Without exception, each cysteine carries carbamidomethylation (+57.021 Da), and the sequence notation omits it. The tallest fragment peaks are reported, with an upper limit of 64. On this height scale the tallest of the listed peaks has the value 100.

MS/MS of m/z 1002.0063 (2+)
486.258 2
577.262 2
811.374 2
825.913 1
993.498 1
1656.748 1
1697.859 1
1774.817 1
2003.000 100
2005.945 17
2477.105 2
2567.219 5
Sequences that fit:
* GALLVNAMFFKPHWDEK, probability 0.60
* something unlisted, probability 0.40
Assignments: 811.374 -> y6, 577.262 -> y4, 993.498 -> precursor-NH3^2

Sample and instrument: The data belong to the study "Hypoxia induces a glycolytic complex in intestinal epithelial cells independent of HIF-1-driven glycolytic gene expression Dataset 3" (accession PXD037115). The origin of the sample is Homo sapiens. Conditions of this sample: strain: Caco-2; material: cells. Proteolytic enzyme: trypsin. The instrument in this experiment was Q Exactive. Where isotope peaks gave a fragment's charge, it was converted to its singly charged m/z.